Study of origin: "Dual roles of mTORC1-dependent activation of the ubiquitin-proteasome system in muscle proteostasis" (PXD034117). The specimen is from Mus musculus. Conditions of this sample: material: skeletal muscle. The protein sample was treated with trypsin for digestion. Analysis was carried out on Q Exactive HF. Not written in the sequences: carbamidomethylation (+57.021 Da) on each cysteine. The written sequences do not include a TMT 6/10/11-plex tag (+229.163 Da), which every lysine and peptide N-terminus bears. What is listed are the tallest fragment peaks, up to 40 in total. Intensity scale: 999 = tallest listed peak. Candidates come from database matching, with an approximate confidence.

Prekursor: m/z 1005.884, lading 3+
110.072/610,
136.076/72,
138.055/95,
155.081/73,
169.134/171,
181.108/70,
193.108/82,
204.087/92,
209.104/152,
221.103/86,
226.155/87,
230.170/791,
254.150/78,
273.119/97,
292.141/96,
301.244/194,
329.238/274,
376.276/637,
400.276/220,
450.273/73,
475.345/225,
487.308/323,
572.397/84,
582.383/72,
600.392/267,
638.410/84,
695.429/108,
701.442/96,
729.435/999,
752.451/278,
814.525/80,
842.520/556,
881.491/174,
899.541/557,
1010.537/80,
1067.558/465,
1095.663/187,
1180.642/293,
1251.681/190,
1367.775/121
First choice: VASIEIGPVSGQIM[Oxidation]HAIGEEGGYVK [near certain, 99%]
Molecular formula: C128[13C]8H221N31[15N]2O41S; Theoretical neutral mass: 3014.6153 Da; Intensity explained: 92%; Backbone bonds with an ion: 19 of 24; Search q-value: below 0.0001; Residues the ladder does not order: P8-V9, S10-Q12, I13-H15
Fragment ions:
m/z 376.276: y1
m/z 475.345: y2
m/z 638.410: y3
m/z 695.429: y4
m/z 752.451: y5
m/z 881.491: y6
m/z 1010.537: y7
m/z 1067.558: y8
m/z 1180.642: y9
m/z 1251.681: y10
m/z 329.238: b1
m/z 400.276: b2
m/z 487.308: b3
m/z 600.392: b4
m/z 729.435: b5
m/z 842.520: b6
m/z 899.541: b7
m/z 1095.663: b9
m/z 1367.775: b12
m/z 582.383: b4-H2O
m/z 301.244: a1
m/z 572.397: a4
m/z 701.442: a5
m/z 814.525: a6
m/z 155.081: int(GP)
m/z 181.108: int(HA-CO)
m/z 209.104: int(HA)
m/z 254.150: int(GPV)
m/z 273.119: int(SGQ)
m/z 110.072: immonium H
m/z 136.076: immonium Y
m/z 230.170: whole tag